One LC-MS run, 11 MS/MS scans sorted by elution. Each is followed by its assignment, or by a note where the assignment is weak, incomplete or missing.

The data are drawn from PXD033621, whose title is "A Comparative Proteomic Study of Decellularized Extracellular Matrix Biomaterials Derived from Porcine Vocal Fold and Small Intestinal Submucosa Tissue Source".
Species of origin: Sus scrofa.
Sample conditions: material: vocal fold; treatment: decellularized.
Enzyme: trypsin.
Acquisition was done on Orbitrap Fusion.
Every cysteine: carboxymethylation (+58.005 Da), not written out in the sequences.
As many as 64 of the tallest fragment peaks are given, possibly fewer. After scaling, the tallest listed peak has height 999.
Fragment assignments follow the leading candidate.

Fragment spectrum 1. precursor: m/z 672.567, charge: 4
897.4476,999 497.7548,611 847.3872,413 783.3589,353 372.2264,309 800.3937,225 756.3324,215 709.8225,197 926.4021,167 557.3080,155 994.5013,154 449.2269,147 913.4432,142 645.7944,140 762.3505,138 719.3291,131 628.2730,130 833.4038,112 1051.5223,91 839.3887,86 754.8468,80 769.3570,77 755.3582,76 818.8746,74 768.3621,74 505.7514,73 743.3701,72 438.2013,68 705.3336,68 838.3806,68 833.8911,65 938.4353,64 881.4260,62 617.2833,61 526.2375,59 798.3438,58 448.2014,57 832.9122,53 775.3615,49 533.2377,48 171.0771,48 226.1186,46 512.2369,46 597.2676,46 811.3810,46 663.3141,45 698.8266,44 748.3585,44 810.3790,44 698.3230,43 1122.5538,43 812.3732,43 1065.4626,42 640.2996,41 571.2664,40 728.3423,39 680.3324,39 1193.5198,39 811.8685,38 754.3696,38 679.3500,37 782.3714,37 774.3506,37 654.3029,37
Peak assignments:
897.4476  y10
497.7548  y11^2
847.3872  b19^2
783.3589  b17^2
372.2264  y4
800.3937  y9
756.3324  b8
709.8225  b16^2
926.4021  b10
557.3080  y6
994.5013  y11
449.2269  y10^2
645.7944  b14^2
628.2730  int. P[Oxidation]GDRGE
1051.5223  y12
818.8746  b18^2
743.3701  y8
438.2013  int. P[Oxidation]GPP[Oxidation]G
838.3806  b19-H2O^2
832.9122  y19^2
171.0771  int. P[Oxidation]G
226.1186  int. QP
597.2676  b13^2
1122.5538  y13
1193.5198  b13
774.3506  b17-H2O^2
Potential peptides:
1. GAP[Oxidation]GDRGEP[Oxidation]GPP[Oxidation]GPAGFAGPPGADGQPGAK: 30%

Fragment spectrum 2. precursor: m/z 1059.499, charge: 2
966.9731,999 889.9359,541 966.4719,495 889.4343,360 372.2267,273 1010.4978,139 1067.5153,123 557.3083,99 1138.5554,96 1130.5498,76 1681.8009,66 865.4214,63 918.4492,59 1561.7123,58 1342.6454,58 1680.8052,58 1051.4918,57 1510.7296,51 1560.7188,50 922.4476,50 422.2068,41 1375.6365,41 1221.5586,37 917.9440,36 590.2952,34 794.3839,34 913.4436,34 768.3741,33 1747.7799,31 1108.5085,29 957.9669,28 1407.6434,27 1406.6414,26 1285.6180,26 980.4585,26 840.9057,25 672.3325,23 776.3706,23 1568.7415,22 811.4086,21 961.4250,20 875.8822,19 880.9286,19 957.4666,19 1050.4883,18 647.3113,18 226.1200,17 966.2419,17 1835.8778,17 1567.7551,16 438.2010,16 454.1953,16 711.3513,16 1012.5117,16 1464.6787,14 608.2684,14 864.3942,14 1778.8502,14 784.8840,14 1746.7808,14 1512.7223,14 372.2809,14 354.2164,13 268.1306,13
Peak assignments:
966.9731  y22^2 M+1
889.9359  y20^2 M+1
966.4719  y22^2
889.4343  y20^2
372.2267  y4
1010.4978  y11
1067.5153  y12
557.3083  y6
1138.5554  y13
1681.8009  y19 M+1
918.4492  y21^2 M+1
1561.7123  b18
1342.6454  y15
1680.8052  y19
1051.4918  b12
1510.7296  y17
422.2068  int. PGPP[Oxidation]G
1375.6365  b16
917.9440  y21^2
913.4436  y10
1108.5085  b13
957.9669  y22-NH3^2
1285.6180  y14
980.4585  b11
840.9057  y19^2
672.3325  y7
880.9286  y20-NH3^2
957.4666  y22-H2O^2
1050.4883  prec-H2O^2
226.1200  int. QP
1567.7551  y18
438.2010  b5
454.1953  int. PP[Oxidation]GAD
608.2684  b7
1746.7808  b20
354.2164  y4-H2O
268.1306  int. GPP[Oxidation]
Potential peptides:
1. GEPGPP[Oxidation]GPAGFAGPP[Oxidation]GADGQPGAK: 75%

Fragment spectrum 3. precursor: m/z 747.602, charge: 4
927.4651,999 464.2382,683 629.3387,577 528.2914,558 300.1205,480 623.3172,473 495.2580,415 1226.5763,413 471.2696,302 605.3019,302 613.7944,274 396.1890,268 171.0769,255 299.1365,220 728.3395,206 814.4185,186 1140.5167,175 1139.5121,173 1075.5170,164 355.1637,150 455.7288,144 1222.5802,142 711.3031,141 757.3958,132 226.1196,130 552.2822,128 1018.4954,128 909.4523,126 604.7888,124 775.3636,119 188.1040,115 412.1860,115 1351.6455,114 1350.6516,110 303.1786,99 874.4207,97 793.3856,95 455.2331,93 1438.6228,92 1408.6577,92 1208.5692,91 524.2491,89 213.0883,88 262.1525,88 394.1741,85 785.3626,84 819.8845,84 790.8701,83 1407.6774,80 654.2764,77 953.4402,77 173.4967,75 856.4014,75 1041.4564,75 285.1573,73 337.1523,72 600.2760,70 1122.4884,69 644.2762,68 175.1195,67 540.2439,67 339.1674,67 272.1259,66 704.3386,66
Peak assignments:
927.4651  y10
464.2382  y10^2
629.3387  y7
528.2914  y6
300.1205  int. GEP[Oxidation]
623.3172  b8
495.2580  b6
1226.5763  y13
471.2696  y5
605.3019  b8-H2O
613.7944  y13^2
396.1890  b5
171.0769  int. P[Oxidation]G
299.1365  int. P[Oxidation]GQ
814.4185  y9
1075.5170  b13
355.1637  int. PAGE
455.7288  y10-NH3^2
1222.5802  b14
757.3958  y8
226.1196  int. PQ
552.2822  b7
1018.4954  b12
909.4523  y10-H2O
604.7888  y13-H2O^2
1351.6455  y30-H2O^2
1350.6516  b15
303.1786  y3
793.3856  b10
455.2331  y10-H2O^2
1408.6577  y31-NH3^2
1208.5692  y13-H2O
790.8701  y17^2
1407.6774  b16
285.1573  int. GAVG
600.2760  int. P[Oxidation]GPQGF
175.1195  y1
339.1674  int. PP[Oxidation]GA
Potential peptides:
1. GPP[Oxidation]GAVGAP[Oxidation]GPQGFQGPAGEP[Oxidation]GEP[Oxidation]GQTGPAGAR: 40%
2. GP[Oxidation]PGAVGAP[Oxidation]GPQGFQGPAGEP[Oxidation]GEP[Oxidation]GQTGPAGAR: 30%
Too few site-determining ions to place the modification firmly.

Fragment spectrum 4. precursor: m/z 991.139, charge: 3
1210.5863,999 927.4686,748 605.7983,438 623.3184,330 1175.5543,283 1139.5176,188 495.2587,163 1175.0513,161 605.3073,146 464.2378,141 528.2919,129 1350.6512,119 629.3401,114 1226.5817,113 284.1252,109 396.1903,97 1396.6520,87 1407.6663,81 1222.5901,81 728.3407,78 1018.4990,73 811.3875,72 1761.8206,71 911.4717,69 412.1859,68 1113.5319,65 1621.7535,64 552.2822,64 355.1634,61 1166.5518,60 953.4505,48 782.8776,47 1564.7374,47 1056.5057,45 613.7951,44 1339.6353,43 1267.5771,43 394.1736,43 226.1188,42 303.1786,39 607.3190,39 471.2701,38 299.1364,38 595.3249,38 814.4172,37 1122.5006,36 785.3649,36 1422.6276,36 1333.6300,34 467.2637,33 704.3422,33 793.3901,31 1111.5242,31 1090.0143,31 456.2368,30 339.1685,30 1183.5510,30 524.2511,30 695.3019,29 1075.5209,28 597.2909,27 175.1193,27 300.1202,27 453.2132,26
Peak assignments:
1210.5863  y13
927.4686  y10
605.7983  y13^2
623.3184  b8
1175.5543  y25^2 M+1
495.2587  b6
1175.0513  y25^2
605.3073  b8-H2O
464.2378  y10^2
528.2919  y6
1350.6512  b15
629.3401  y7
284.1252  int. GEP
396.1903  b5
1396.6520  y15
1407.6663  b16
1222.5901  b14
1018.4990  b12
811.3875  y18^2
1761.8206  b20
1113.5319  y12
1621.7535  y18
552.2822  b7
355.1634  int. PAGE
782.8776  y17^2
1564.7374  y17
1056.5057  y11
1339.6353  y14
226.1188  int. PQ
303.1786  y3
471.2701  y5
299.1364  int. P[Oxidation]GQ
595.3249  a8
814.4172  y9
1333.6300  b15-NH3
467.2637  a6
793.3901  b10
1090.0143  y23^2
339.1685  int. PP[Oxidation]GA
1075.5209  b13
175.1193  y1
300.1202  int. GEP[Oxidation]
453.2132  int. P[Oxidation]GPQG
Potential peptides:
1. GPP[Oxidation]GAVGAP[Oxidation]GPQGFQGPAGEPGEP[Oxidation]GQTGPAGAR: 70%

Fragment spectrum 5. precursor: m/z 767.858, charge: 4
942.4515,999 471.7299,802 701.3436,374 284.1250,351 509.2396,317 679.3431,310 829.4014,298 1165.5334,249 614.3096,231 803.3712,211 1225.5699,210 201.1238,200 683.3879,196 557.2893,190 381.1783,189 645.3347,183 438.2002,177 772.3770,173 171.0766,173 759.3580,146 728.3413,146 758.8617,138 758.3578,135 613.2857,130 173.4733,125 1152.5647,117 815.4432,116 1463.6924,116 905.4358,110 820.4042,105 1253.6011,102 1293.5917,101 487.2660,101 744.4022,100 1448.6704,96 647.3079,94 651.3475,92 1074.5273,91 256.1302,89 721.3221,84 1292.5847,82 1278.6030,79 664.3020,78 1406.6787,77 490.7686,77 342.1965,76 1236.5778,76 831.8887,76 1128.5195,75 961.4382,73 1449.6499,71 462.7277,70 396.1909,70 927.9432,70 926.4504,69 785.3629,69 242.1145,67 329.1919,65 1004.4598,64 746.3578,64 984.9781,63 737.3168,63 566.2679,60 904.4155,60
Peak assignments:
942.4515  y10
471.7299  y10^2
701.3436  y7
284.1250  int. PGE
509.2396  int. P[Oxidation]GPP[Oxidation]GA
679.3431  b8
829.4014  y9
614.3096  y6
803.3712  y17^2
1225.5699  y13
557.2893  y5
381.1783  int. P[Oxidation]GPP[Oxidation]
438.2002  int. P[Oxidation]GPP[Oxidation]G
772.3770  y8
171.0766  int. P[Oxidation]G
613.2857  y13^2
1463.6924  b16
651.3475  a8
1074.5273  b12
1278.6030  b14
1406.6787  b15
831.8887  y18^2
1128.5195  y12
1449.6499  y31^2
462.7277  y10-H2O^2
396.1909  int. P[Oxidation]GPQ
242.1145  int. P[Oxidation]GA
329.1919  y3
Potential peptides:
1. GLP[Oxidation]GPP[Oxidation]GAP[Oxidation]GPQGFQGPPGEPGEP[Oxidation]GASGPMGPR: 35%

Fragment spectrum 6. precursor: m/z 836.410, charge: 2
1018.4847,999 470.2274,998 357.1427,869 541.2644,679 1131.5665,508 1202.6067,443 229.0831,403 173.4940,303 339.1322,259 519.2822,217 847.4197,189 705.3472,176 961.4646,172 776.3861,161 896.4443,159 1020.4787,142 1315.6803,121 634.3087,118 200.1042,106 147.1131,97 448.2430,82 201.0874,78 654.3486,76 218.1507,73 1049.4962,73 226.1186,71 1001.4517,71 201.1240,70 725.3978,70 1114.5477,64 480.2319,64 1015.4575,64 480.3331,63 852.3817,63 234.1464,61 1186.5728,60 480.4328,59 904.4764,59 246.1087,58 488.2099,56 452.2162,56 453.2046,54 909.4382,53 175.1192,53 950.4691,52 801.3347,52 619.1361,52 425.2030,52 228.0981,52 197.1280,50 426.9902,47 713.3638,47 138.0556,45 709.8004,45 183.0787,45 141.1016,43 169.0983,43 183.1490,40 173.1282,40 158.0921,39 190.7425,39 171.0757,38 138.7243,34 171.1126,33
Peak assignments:
1018.4847  y11
470.2274  b4
357.1427  b3
541.2644  b5
1131.5665  y12
1202.6067  y13
229.0831  b2
339.1322  b3-H2O
519.2822  y5
847.4197  y9
705.3472  y7
961.4646  y10
776.3861  y8
896.4443  b9
1315.6803  y14
634.3087  y6
200.1042  int. AQ
147.1131  y1
448.2430  y4
201.0874  a2
654.3486  b6
218.1507  y2
1001.4517  y11-NH3
201.1240  y2-NH3
1114.5477  y12-NH3
452.2162  b4-H2O
453.2046  b4-NH3
950.4691  b10-NH3
171.1126  int. LG
Potential peptides:
1. [Formyl]-EAQLALGNAAADATEAK: 90%
Formula: C69H114N20O28 | Cleavages seen: 14 of 16

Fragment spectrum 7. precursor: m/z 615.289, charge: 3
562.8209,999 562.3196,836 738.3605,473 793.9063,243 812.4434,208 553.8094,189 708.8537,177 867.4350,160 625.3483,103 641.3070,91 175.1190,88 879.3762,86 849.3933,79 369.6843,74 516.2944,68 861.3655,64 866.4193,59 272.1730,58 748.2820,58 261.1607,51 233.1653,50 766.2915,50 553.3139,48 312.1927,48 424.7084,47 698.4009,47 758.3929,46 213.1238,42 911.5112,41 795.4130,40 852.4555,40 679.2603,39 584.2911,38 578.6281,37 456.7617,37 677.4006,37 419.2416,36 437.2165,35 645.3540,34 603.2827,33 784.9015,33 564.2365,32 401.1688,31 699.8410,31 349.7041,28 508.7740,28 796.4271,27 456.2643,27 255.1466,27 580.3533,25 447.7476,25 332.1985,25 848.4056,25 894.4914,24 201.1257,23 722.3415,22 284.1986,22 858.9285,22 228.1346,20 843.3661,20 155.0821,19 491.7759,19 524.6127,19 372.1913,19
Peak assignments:
738.3605  y6
641.3070  y5
175.1190  y1
879.3762  b7
849.3933  y7-NH3
369.6843  y6^2
861.3655  b7-H2O
866.4193  y7
748.2820  b6-H2O
766.2915  b6
424.7084  y7-H2O^2
679.2603  b5
584.2911  y4
437.2165  y3
564.2365  b4
401.1688  b3
848.4056  y7-H2O
Potential peptides:
1. [Formyl]-EKDYDSLVQPGFFDR: 85%
Formula: C83H118N20O28 | Cleavages seen: 11 of 14

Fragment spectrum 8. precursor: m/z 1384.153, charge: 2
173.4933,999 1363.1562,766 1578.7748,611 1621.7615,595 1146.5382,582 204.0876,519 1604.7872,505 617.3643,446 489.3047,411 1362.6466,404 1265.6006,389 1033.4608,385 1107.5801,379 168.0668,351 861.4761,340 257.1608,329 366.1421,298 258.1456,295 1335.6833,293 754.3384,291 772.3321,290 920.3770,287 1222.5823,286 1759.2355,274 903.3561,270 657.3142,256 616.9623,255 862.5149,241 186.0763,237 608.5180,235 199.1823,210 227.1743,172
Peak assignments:
1146.5382  b10
489.3047  y4
1033.4608  b9
861.4761  y7
257.1608  y2-H2O
258.1456  y2-NH3
754.3384  b7-H2O
772.3321  b7
657.3142  b6
199.1823  a2
227.1743  b2
Potential peptides:
1. LLEDGEDFNLGDALDSSNSRQ[Deamidated]TIQK selected as M+1: 55%
2. LLEDGEDFNLGDALDSSNSRQTIQK selected as M+2: 5%
3. LLEDGEDFNLGDALDSSN[Deamidated]SRQTIQK selected as M+1: 5%
Either deamidation, or the instrument picked a heavier isotope.

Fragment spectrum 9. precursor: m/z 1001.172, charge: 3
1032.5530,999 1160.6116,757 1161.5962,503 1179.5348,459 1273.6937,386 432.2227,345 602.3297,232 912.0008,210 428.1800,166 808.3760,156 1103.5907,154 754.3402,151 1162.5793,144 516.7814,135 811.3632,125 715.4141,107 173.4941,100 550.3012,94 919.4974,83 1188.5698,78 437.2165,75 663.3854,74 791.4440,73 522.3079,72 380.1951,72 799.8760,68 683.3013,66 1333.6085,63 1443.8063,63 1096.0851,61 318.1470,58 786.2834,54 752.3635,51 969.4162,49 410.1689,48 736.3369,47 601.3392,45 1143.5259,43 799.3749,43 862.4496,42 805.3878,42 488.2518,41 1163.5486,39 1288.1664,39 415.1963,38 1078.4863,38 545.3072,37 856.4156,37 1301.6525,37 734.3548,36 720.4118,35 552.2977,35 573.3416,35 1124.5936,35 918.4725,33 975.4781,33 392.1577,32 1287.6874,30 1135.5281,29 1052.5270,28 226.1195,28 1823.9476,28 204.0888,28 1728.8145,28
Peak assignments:
1032.5530  y10
1160.6116  y12
1179.5348  b14
1273.6937  y13
432.2227  y4
602.3297  y6
912.0008  y19^2
428.1800  b5
1103.5907  y11
754.3402  b9
516.7814  y10^2
811.3632  b10
715.4141  y7
550.3012  int. PGPQGI
919.4974  y9
437.2165  int. PGPQG
380.1951  int. PGPQ
683.3013  b8
1333.6085  b16
1443.8063  y15
1096.0851  y23^2
318.1470  int. P[Oxidation]GF
410.1689  b5-H2O
736.3369  b9-H2O
601.3392  int. P[Oxidation]GFLGL
488.2518  int. P[Oxidation]GFLG
415.1963  y4-NH3
1078.4863  b13
545.3072  y5
552.2977  y11^2
1124.5936  y24^2
1287.6874  y28^2
226.1195  int. PQ
1728.8145  b20
Potential peptides:
1. GPSGEPGTAGPP[Oxidation]GTPGPQGILGAP[Oxidation]GFLGLP[Oxidation]GSR: 70%

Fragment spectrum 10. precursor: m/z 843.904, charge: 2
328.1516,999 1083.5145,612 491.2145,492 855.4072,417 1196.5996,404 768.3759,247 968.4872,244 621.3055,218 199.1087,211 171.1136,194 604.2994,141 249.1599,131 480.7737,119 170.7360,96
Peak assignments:
328.1516  b3
1083.5145  y9
491.2145  b4
855.4072  y7
1196.5996  y10
768.3759  y6
968.4872  y8
621.3055  y5
199.1087  b2
171.1136  a2
604.2994  b5
Potential peptides:
1. [Formyl]-GLEYLDLSFNQMTK: 90%
Formula: C75H115N17O25S | Cleavages seen: 8 of 13

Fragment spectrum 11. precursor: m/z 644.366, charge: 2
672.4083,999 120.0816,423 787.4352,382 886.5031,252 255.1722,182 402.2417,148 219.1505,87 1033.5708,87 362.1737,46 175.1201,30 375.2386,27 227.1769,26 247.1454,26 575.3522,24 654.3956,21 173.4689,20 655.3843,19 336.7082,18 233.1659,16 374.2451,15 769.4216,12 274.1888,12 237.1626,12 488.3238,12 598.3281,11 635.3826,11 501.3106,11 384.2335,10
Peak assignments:
672.4083  y6
120.0816  F immonium
787.4352  y7
886.5031  y8
255.1722  b2
402.2417  b3
219.1505  int. FV-CO
1033.5708  y9
362.1737  int. FVD
175.1201  y1
375.2386  y3
227.1769  a2
247.1454  int. FV
575.3522  y5
654.3956  y6-H2O
655.3843  y6-NH3
336.7082  y6^2
374.2451  a3
769.4216  y7-H2O
274.1888  y2
237.1626  b2-H2O
488.3238  y4
598.3281  b5-H2O
501.3106  b4
384.2335  b3-H2O
Potential peptides:
1. [Formyl]-ILFVDPSLTVR: 85%
Formula: C60H98N14O17 | Cleavages seen: 9 of 10